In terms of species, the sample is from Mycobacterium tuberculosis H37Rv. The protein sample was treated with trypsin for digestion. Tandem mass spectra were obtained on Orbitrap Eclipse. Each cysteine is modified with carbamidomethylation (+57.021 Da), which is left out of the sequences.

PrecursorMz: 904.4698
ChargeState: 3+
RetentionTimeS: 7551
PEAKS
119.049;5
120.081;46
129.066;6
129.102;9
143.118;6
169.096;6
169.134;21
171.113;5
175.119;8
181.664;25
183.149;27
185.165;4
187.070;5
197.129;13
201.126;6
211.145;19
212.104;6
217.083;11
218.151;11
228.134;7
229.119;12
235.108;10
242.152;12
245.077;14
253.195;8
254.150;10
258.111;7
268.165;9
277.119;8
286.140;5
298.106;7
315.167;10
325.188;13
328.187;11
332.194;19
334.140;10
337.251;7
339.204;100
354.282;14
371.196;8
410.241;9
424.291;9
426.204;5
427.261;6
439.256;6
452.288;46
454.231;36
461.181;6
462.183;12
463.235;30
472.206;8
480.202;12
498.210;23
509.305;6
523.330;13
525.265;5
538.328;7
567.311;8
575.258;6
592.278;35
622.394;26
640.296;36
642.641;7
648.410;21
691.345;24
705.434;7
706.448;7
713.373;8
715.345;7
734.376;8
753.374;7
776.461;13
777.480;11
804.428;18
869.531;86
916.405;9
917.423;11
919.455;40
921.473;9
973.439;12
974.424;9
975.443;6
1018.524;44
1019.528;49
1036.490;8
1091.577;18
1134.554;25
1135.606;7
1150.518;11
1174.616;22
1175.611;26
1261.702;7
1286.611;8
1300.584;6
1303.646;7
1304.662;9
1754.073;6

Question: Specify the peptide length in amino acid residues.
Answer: 26 residues long.

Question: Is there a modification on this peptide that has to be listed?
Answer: Modifications to report: none.

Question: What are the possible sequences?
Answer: AVPIQLPVGAEADFEGVVDLVEMNAK, probability 99%

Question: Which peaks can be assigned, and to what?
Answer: 120.081 imm(F) | 129.102 y(1)-H2O | 143.118 a(2) | 171.113 b(2) | 201.126 y(2)-NH3 | 218.151 y(2) | 228.134 int VGA | 254.150 int PVG | 258.111 int GAE | 268.165 b(3) | 286.140 int EGV | 315.167 y(3)-NH3 | 325.188 int PVGA | 328.187 int VDL | 332.194 y(3) | 334.140 int ADF | 339.204 int PIQ | 371.196 int GVVD | 452.288 int PIQL | 454.231 int PVGAE | 463.235 y(4) | 509.305 b(5) | 525.265 int PVGAEA | 575.258 y(5)-NH3 | 592.278 y(5) | 622.394 b(6) | 648.410 int PIQLPV | 691.345 y(6) | 804.428 y(7) | 919.455 y(8) | 1018.524 y(9) | 1019.528 y(9) 13C | 1174.616 y(11) | 1175.611 y(11) 13C | 1303.646 y(12)

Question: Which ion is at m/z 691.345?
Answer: The signal at m/z 691.345 corresponds to y(6), namely the last 6 residues (VEMNAK), charge 1+.